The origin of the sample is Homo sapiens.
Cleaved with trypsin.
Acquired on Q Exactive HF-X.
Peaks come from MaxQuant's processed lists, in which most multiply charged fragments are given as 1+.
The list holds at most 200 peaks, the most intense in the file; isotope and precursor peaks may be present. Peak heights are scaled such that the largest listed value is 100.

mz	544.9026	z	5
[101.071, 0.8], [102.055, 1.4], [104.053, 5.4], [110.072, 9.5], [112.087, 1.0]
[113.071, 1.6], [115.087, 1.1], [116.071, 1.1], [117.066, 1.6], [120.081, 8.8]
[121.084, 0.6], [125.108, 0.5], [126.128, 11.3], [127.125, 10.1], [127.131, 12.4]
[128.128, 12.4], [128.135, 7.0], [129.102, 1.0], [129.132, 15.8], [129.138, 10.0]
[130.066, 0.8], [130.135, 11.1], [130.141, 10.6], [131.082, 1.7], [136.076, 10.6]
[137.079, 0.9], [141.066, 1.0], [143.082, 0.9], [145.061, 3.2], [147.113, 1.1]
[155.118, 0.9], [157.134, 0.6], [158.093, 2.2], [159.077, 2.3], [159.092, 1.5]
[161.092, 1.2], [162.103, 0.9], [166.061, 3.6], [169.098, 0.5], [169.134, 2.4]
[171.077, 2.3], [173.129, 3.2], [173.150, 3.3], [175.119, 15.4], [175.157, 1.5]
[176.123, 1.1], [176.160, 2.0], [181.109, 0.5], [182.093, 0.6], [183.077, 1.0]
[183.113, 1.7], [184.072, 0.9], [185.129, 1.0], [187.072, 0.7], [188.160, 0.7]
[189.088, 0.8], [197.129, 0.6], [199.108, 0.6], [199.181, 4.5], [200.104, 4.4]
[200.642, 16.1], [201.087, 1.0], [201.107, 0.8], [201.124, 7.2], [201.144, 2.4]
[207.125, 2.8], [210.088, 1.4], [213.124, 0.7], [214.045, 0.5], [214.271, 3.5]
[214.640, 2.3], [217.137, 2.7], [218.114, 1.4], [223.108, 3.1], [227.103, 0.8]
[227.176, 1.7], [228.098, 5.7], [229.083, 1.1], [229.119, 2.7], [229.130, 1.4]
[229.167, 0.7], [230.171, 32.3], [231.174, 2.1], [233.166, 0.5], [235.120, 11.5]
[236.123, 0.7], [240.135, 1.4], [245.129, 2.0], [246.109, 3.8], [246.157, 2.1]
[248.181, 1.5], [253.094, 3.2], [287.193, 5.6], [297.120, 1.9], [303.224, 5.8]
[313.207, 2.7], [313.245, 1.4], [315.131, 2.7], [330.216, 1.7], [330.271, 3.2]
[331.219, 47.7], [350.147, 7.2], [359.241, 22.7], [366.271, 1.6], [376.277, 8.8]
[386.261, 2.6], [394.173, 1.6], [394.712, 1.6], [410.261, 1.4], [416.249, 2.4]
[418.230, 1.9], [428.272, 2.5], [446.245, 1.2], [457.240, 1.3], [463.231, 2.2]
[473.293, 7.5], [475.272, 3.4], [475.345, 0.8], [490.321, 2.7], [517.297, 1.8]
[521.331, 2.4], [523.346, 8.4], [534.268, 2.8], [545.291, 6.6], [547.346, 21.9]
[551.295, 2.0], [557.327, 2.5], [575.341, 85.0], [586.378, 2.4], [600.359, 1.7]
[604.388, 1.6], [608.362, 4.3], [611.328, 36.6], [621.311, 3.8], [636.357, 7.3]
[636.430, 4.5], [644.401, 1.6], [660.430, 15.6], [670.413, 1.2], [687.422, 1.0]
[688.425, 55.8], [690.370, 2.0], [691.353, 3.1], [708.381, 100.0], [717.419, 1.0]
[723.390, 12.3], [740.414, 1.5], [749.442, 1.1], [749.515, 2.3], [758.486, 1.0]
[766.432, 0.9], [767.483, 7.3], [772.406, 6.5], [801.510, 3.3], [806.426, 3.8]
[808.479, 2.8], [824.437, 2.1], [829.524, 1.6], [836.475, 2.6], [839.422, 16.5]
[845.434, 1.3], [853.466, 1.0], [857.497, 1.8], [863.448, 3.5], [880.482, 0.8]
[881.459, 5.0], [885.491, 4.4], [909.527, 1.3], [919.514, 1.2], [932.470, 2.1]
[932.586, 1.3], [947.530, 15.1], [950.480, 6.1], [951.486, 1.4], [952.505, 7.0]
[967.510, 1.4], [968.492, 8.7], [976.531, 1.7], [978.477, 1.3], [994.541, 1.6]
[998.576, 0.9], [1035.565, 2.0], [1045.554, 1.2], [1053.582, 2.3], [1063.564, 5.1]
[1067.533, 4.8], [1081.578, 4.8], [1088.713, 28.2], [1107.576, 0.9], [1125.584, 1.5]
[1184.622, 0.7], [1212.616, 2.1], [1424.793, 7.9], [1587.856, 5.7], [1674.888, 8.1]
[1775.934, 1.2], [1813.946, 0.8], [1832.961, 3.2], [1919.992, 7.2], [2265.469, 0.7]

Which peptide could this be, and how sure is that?
[+229.1629]-TPFLLSGTSYK[+229.1629]DLMPHDLAR
How sure: 99%

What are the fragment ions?
104.053  imm. M
110.072  imm. H
112.087  imm. R-NH3
117.066  SG-CO internal
120.081  imm. F
121.084  imm. F iso1
126.128  reporter
127.125  reporter
127.131  reporter
128.128  reporter
128.135  reporter
129.132  reporter
129.138  reporter
130.135  reporter
130.141  reporter
131.082  GT-CO internal
136.076  imm. Y
137.079  imm. Y iso1
141.066  GT-H2O internal
145.061  SG internal
157.134  LA-CO internal
158.093  y1-NH3
159.077  GT internal
161.092  TS-CO internal
171.077  TS-H2O internal
173.129  LS-CO internal
175.119  y1
176.123  y1 iso1
183.113  LS-H2O internal
185.129  LA internal
189.088  TS internal
199.181  LL-CO internal
201.124  LS internal
207.125  PH-CO internal
227.176  LL internal
228.098  SGT-H2O internal
229.119  DL internal
229.130  y2-NH3
230.171  cleaved tag
231.174  cleaved tag iso1
235.120  PH internal
236.123  PH internal iso1
245.129  PF internal
246.109  SGT internal
246.157  y2
253.094  HD internal
303.224  a1
331.219  b1
350.147  PHD internal
359.241  y3
410.261  b2-H2O
428.272  b2
457.240  y4-NH3
463.231  PHDL internal
473.293  K[+229.1629]D internal
521.331  YK[+229.1629] internal
534.268  y9++
547.346  a3
557.327  b3-H2O
575.341  b3
586.378  K[+229.1629]DL internal
608.362  SYK[+229.1629] internal
611.328  y5
636.357  YK[+229.1629]D internal
660.430  a4
670.413  b4-H2O
688.425  b4
690.370  y6-H2O
691.353  y6-NH3
708.381  y6
717.419  K[+229.1629]DLM internal
723.390  SYK[+229.1629]D internal
749.442  YK[+229.1629]DL internal
801.510  b5
839.422  y7
952.505  y8
1067.533  y9
1424.793  y10
1587.856  y11
1674.888  y12
1775.934  y13
1832.961  y14
1919.992  y15

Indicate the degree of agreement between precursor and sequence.
Taking 544.9027 as the calculated m/z, the error equals -0.3 ppm.

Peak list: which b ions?
b1, b2, b3, b4 and b5.

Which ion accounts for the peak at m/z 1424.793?
m/z 1424.793 is identified as y10, representing the last 10 residues (KDLMPHDLAR), charge 1+.

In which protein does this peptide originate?
Trifunctional enzyme subunit beta, mitochondrial (HADHB, P55084), residues 62 to 81.